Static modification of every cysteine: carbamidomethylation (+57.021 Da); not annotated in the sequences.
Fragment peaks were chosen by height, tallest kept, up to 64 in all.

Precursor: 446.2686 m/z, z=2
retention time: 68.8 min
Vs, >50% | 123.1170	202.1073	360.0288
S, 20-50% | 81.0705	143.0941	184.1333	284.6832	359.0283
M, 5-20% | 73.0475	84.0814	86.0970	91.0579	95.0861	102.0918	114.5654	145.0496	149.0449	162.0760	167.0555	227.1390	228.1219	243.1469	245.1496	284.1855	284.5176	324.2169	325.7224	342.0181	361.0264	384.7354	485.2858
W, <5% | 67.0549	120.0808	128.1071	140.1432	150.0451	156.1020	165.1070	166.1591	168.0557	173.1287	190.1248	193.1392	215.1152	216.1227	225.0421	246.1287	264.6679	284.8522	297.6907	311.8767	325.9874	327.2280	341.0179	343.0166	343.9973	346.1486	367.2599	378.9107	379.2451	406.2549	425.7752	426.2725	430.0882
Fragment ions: 173.13 -> a2; 84.08 -> Imm-K-NH3; 86.10 -> Imm-L/I; 120.08 -> Imm-F
Proposed sequence: LSFNLLGK
Assignment confidence: 0.60
Runners-up: none in contention
Precursor neutral mass: 890.523 Da

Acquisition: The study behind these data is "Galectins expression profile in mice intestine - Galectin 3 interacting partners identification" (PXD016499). Taxonomy: Mus musculus. Recorded for this sample: strain: C57BL/6; material: jejunum enterocytes. The digest was prepared with trypsin. Fragmentation | HCD.